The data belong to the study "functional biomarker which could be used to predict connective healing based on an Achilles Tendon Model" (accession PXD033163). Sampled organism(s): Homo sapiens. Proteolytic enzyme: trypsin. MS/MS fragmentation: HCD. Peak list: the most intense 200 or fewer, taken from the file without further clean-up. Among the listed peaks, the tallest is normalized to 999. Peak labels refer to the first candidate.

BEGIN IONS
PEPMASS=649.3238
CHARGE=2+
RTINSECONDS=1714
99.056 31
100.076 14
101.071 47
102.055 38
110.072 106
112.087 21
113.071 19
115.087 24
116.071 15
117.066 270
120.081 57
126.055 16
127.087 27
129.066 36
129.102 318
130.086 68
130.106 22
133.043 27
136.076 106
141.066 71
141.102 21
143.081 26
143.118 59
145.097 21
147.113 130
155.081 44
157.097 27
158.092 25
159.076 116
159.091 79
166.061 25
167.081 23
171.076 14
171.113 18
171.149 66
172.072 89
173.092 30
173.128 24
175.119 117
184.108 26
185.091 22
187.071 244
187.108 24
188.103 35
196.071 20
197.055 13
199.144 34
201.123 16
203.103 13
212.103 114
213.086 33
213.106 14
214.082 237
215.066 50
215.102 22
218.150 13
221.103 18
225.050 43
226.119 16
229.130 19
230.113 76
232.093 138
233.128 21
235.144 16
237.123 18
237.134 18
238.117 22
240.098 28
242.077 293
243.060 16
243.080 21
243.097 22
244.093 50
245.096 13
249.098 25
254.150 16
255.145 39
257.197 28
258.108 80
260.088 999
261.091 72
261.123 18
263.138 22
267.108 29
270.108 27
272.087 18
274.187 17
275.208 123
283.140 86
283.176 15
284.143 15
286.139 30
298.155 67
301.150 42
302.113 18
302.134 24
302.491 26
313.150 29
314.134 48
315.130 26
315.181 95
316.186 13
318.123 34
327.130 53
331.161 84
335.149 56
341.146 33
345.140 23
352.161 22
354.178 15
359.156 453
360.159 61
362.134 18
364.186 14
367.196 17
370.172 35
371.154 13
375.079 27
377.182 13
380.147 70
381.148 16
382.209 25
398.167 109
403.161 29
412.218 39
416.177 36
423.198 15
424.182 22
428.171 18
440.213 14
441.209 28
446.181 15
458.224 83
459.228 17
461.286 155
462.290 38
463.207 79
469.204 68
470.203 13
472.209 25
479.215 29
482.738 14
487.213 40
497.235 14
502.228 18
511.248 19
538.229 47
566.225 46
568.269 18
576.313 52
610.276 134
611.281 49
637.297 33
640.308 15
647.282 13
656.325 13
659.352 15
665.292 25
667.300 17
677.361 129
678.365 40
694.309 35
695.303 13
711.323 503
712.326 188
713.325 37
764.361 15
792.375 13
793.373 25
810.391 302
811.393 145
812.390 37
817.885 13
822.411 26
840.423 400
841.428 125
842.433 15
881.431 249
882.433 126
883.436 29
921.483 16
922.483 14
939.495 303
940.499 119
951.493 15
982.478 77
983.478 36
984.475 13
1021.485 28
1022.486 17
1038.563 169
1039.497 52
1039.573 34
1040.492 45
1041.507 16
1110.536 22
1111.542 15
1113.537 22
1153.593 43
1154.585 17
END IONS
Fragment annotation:
  147.113 y(1) +K
  275.208 y(2) +K
  461.286 y(3) +W
  576.313 y(4) +D
  677.361 y(5) +T
  840.423 y(6) +Y
  939.495 y(7) +V
  1038.563 y(8) +V
  1153.593 y(9) +D
  260.088 b(2) +(+57.02)-SD
  359.156 b(3) +V
  458.224 b(4) +V
  129.102 y(1)-H2O
  130.086 y(1)-NH3
  257.197 y(2)-H2O
  659.352 y(5)-H2O
  822.411 y(6)-H2O
  921.483 y(7)-H2O
  242.077 b(2)-H2O
  341.146 b(3)-H2O
  440.213 b(4)-H2O
  117.066 a(1)
  232.093 a(2)
  331.161 a(3)
  171.149 int(VV-CO)
  187.108 int(DV-CO)
  199.144 int(VV)
  215.102 int(DV)
  235.144 int(VY-CO)
  263.138 int(VY)
  302.113 int(DW)
  315.181 int(WK)
  362.134 int(YTD-H2O)
  364.186 int(VYT)
  380.147 int(YTD)
  403.161 int(TDW)
  479.215 int(VYTD)
  566.225 int(YTDW)
  136.076 imm Y
  159.091 imm W
  130.106 y(1)-H2O M+1
  243.080 b(2)-H2O M+1
  261.091 b(2) M+1
  316.186 int(WK) M+1
  360.159 b(3) M+1
  381.148 int(YTD) M+1
  459.228 b(4) M+1
  462.290 y(3) M+1
  678.365 y(5) M+1
  841.428 y(6) M+1
  842.433 y(6) M+2
  922.483 y(7)-H2O M+1
  940.499 y(7) M+1
  1039.573 y(8) M+1
Shortlist:
1. (+57.02)-SDVVYTDWKK (0.85)
Chemical formula: C59H88N14O19 | Backbone bonds with an ion: 9 of 9 | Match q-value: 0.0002 | Source protein: Alpha-1-acid glycoprotein 1 (ORM1, P02763) | Position in protein: 171-180 | Observed mass: 1296.633 Da